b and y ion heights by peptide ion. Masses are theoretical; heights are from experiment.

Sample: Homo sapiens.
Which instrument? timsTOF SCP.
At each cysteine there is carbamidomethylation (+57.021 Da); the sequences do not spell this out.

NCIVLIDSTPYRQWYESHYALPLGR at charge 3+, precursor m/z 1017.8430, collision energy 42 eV
[
mz: 275.081 i: 72.6 ann: b2
mz: 388.165 i: 51.0 ann: b3
mz: 442.277 i: 42.2 ann: y4
mz: 487.233 i: 9.8 ann: b4
mz: 507.280 i: 69.6 ann: y9++
mz: 571.801 i: 100.0 ann: y10++
mz: 600.317 i: 88.2 ann: b5
mz: 626.398 i: 55.9 ann: y6
mz: 653.333 i: 59.8 ann: y11++
mz: 713.401 i: 21.6 ann: b6
mz: 789.462 i: 44.1 ann: y7
mz: 828.428 i: 22.5 ann: b7
mz: 969.984 i: 41.2 ann: y15++
mz: 1016.508 i: 8.8 ann: b9
mz: 1018.510 i: 61.8 ann: y16++
mz: 1113.561 i: 22.5 ann: b10
]

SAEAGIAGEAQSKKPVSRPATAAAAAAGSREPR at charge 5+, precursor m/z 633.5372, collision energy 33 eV
[
mz: 272.172 i: 100.0 ann: y2
mz: 288.119 i: 87.9 ann: b3
mz: 359.156 i: 59.0 ann: b4
mz: 416.178 i: 50.6 ann: b5
mz: 422.225 i: 63.9 ann: y8++
mz: 657.320 i: 83.2 ann: b8
mz: 698.868 i: 83.2 ann: y15++
mz: 701.369 i: 80.7 ann: y6
mz: 772.406 i: 32.5 ann: y7
mz: 968.516 i: 80.7 ann: b20++
]

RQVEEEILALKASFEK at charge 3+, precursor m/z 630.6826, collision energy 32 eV
[
mz: 276.155 i: 47.6 ann: y2
mz: 285.167 i: 20.3 ann: b2
mz: 355.198 i: 78.3 ann: y6++
mz: 384.235 i: 37.8 ann: b3
mz: 386.185 i: 44.8 ann: b6++
mz: 411.740 i: 71.3 ann: y7++
mz: 423.224 i: 7.7 ann: y3
mz: 442.727 i: 66.5 ann: b7++
mz: 447.258 i: 6.3 ann: y8++
mz: 499.269 i: 15.4 ann: b8++
mz: 503.800 i: 39.9 ann: y9++
mz: 510.256 i: 100.0 ann: y4
mz: 513.278 i: 23.1 ann: b4
mz: 534.788 i: 45.5 ann: b9++
mz: 560.342 i: 14.7 ann: y10++
mz: 581.293 i: 39.9 ann: y5
mz: 642.321 i: 79.7 ann: b5
mz: 655.377 i: 39.9 ann: b11++
mz: 690.896 i: 72.0 ann: b12++
mz: 709.388 i: 62.3 ann: y6
mz: 771.363 i: 96.5 ann: b6
mz: 822.472 i: 69.2 ann: y7
mz: 884.447 i: 72.0 ann: b7
mz: 893.509 i: 35.7 ann: y8
mz: 997.531 i: 16.1 ann: b8
mz: 1006.593 i: 37.1 ann: y9
mz: 1068.568 i: 33.6 ann: b9
mz: 1119.677 i: 21.7 ann: y10
mz: 1181.652 i: 17.5 ann: b10
]

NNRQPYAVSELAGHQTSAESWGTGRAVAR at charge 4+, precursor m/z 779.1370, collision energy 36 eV
[
mz: 305.656 i: 53.8 ann: b5++
mz: 315.196 i: 69.8 ann: y6++
mz: 385.194 i: 18.9 ann: b3
mz: 387.188 i: 71.7 ann: b6++
mz: 394.230 i: 45.3 ann: y8++
mz: 416.262 i: 24.5 ann: y4
mz: 422.707 i: 100.0 ann: b7++
mz: 472.241 i: 95.3 ann: b8++
mz: 513.253 i: 42.5 ann: b4
mz: 530.786 i: 75.5 ann: y10++
mz: 580.278 i: 49.0 ann: b10++
mz: 672.339 i: 49.0 ann: b12++
mz: 674.342 i: 78.3 ann: y13++
mz: 724.866 i: 60.4 ann: y14++
mz: 769.379 i: 52.8 ann: b14++
mz: 787.453 i: 20.8 ann: y8
mz: 788.895 i: 63.2 ann: y15++
mz: 844.406 i: 38.7 ann: b7
mz: 857.424 i: 34.9 ann: y16++
mz: 885.935 i: 73.6 ann: y17++
mz: 921.454 i: 82.1 ann: y18++
mz: 943.474 i: 10.4 ann: b8
mz: 977.996 i: 22.6 ann: y19++
mz: 1030.506 i: 67.9 ann: b9
mz: 1042.517 i: 17.0 ann: y20++
mz: 1086.033 i: 64.2 ann: y21++
mz: 1159.549 i: 66.0 ann: b10
]

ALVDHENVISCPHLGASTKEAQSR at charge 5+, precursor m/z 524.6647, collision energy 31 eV
[
mz: 390.188 i: 48.9 ann: b7++
mz: 390.210 i: 70.4 ann: y3
mz: 410.220 i: 51.1 ann: y7++
mz: 461.247 i: 36.3 ann: y4
mz: 536.283 i: 34.8 ann: b5
mz: 574.307 i: 100.0 ann: y11++
mz: 590.289 i: 74.8 ann: y5
mz: 665.325 i: 37.0 ann: b6
mz: 691.363 i: 41.5 ann: y13++
mz: 718.384 i: 43.7 ann: y6
mz: 779.368 i: 27.4 ann: b7
mz: 814.894 i: 52.6 ann: y15++
mz: 819.432 i: 29.6 ann: y7
mz: 878.437 i: 17.0 ann: b8
mz: 906.464 i: 37.8 ann: y8
mz: 1034.522 i: 16.3 ann: y10
mz: 1147.607 i: 17.0 ann: y11
]

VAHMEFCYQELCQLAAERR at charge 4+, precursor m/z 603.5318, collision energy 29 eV
[
mz: 308.172 i: 84.0 ann: b3
mz: 331.220 i: 66.0 ann: y2
mz: 422.243 i: 28.0 ann: y7++
mz: 502.259 i: 100.0 ann: y8++
mz: 519.712 i: 56.0 ann: b8++
mz: 558.801 i: 97.0 ann: y9++
mz: 568.255 i: 29.0 ann: b5
mz: 623.322 i: 57.0 ann: y10++
mz: 687.351 i: 70.0 ann: y11++
mz: 848.898 i: 88.0 ann: y13++
mz: 875.354 i: 35.0 ann: b7
mz: 1038.417 i: 43.0 ann: b8
]

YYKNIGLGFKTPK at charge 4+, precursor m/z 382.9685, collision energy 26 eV
[
mz: 244.166 i: 33.1 ann: y2
mz: 339.203 i: 100.0 ann: y6++
mz: 345.213 i: 32.3 ann: y3
mz: 424.255 i: 61.4 ann: y8++
mz: 455.245 i: 36.2 ann: b8++
mz: 480.797 i: 85.8 ann: y9++
mz: 569.272 i: 37.8 ann: b4
mz: 620.377 i: 58.3 ann: y5
mz: 677.398 i: 40.2 ann: y6
mz: 739.377 i: 25.2 ann: b6
mz: 790.482 i: 50.4 ann: y7
]

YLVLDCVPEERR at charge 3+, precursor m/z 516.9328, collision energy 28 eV
[
mz: 277.155 i: 50.0 ann: b2
mz: 376.223 i: 22.1 ann: b3
mz: 460.263 i: 72.1 ann: y3
mz: 473.232 i: 52.9 ann: y7++
mz: 587.288 i: 74.0 ann: y9++
mz: 589.305 i: 37.5 ann: y4
mz: 636.822 i: 52.9 ann: y10++
mz: 686.358 i: 100.0 ann: y5
mz: 693.364 i: 89.4 ann: y11++
]